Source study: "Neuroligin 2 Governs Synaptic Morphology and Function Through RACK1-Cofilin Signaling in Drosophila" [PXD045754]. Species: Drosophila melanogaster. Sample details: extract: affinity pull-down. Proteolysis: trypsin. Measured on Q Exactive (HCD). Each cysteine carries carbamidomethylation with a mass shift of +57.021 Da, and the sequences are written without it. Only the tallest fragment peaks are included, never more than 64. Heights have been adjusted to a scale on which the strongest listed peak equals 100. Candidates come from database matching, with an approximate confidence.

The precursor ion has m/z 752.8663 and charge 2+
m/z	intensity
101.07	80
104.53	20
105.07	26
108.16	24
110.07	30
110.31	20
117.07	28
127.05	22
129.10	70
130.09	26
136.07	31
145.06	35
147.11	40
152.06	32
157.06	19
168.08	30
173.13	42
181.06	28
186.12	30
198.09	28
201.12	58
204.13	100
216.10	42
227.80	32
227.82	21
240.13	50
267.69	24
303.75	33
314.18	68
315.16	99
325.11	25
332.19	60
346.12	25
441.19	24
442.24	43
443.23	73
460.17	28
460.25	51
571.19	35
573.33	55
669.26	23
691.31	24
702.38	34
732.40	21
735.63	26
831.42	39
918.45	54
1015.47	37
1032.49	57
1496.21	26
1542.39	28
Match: LSGSQNSEELQQGK (0.99)
Mods: none
Theoretical neutral mass: 1503.7165 Da
Share of listed intensity explained: 69%
Bond coverage: 10 of 13
From protein: NAD-dependent protein deacetylase Sirt2 (Sirt2, Q9I7I7)
Location: 320-333
Protein's organism: Drosophila melanogaster
Measured neutral mass: 1503.718 Da
Stretches of unproven order: L1-S2, G3-Q5
Matched peaks:
- y1+, 147.11
- y2+, 204.13
- y3+, 332.19
- y4+, 460.25
- y5+, 573.33
- y6+, 702.38
- y7+, 831.42
- y8+, 918.45
- y9+, 1032.49
- b2+, 201.12
- y1-H2O+, 129.10
- y1-NH3+, 130.09
- y2-H2O+, 186.12
- y3-H2O+, 314.18
- y3-NH3+, 315.16
- y4-H2O+, 442.24
- y4-NH3+, 443.23
- y9-NH3+, 1015.47
- b3-H2O+, 240.13
- a2+, 173.13
- int SG-CO, 117.07
- int SG-H2O, 127.05
- int SG, 145.06
- int SQ-H2O, 198.09
- int SQ, 216.10
- int SEE, 346.12
- int NSEE, 460.17
- imm Q, 101.07